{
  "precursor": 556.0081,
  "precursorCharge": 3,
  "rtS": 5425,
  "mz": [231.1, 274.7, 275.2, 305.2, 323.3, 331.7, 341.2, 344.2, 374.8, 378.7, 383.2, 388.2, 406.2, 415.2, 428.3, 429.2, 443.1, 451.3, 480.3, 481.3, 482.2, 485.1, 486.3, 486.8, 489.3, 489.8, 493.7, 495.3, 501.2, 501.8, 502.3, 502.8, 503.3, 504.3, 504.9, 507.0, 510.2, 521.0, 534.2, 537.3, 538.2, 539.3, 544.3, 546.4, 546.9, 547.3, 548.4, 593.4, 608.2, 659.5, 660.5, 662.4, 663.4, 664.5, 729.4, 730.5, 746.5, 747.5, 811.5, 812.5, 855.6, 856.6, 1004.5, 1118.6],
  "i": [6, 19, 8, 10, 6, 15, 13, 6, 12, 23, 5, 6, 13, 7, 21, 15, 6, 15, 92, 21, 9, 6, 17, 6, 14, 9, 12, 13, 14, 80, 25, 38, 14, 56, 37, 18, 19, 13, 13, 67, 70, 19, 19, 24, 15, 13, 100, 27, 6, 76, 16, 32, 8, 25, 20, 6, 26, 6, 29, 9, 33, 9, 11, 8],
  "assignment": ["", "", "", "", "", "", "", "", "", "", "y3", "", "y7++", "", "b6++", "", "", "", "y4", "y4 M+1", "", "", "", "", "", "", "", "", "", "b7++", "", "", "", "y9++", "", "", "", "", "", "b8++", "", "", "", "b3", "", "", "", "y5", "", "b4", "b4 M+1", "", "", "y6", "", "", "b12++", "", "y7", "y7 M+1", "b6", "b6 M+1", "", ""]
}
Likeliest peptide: [TMTpro]-IGALPVFALPAHR [almost certain, 99%]
Elemental formula: C73[13C]7H129N19[15N]2O17
Monoisotopic mass: 1665.0051 Da
Share of listed intensity explained: 45%
Observed mass: 1665.002 Da

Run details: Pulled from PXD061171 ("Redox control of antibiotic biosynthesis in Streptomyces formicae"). Sample species: Streptomyces formicae. Recorded for this sample: material: whole-cell biomass; medium: SFM agar; time: 5 days growth. Cleavage enzyme: trypsin. Acquired on Orbitrap Eclipse with CID. The fragment scans are low resolution (about ±0.5 m/z).